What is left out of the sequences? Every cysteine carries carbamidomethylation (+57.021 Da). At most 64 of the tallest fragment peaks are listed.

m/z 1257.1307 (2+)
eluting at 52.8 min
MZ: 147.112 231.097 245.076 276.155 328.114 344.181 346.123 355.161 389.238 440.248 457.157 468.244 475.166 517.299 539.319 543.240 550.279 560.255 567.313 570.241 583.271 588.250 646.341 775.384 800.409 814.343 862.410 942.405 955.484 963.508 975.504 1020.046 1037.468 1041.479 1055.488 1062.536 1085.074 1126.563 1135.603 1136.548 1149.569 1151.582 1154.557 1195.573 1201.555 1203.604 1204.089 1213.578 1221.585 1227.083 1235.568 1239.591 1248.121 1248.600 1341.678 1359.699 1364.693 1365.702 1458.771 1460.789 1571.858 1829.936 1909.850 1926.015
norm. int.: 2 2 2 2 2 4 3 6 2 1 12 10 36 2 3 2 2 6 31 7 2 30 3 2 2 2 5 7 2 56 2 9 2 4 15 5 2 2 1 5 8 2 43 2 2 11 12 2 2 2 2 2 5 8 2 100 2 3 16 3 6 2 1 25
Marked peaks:
y1 +K 147.112
y2 +E 276.155
y3 +L 389.238
y4 +Q 517.299
y5 +E 646.341
y6 +E 775.384
y7 +S 862.410
y8 +L 975.504
y9 +S 1062.536
y10 +S 1149.569
y12 +PI 1359.699
y13 +V 1458.771
y14 +L 1571.858
y17 +PEQ 1926.015
y17++ 963.508
y18++ +I 1020.046
b2 +DE 245.076
b3 +T 346.123
b4 +E 475.166
b5 +I 588.250
b7 +PE 814.343
b8 +Q 942.405
b9 +L 1055.488
b10 +V 1154.557
b12 +PI 1364.693
y12-H2O 1341.678
y20-NH3++ 1126.563
b3-H2O 328.114
b4-H2O 457.157
b5-H2O 570.241
b9-H2O 1037.468
b10-H2O 1136.548
a5 560.255
p-H2O++ 1248.121
p-NH3++ 1248.600
int ET 231.097
int TEI 344.181
int PEQ 355.161
int IPEQ 468.244
int PEQLV 567.313
b12 isotope 1365.702
Top hit: DETEIPEQLVPISSLSEEQLEK (almost certain)
Mods: none | Formula: C108H177N25O43 | Monoisotopic mass: 2512.2432 Da | Precursor mass error: +1.4 ppm | Cleavages seen: 18 of 21 | Order not fixed by the main ion series: D1-E2, P6-E7, P11-I12

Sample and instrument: The sample: run type: standard. Frag. method: HCD. Source: synthetic peptides.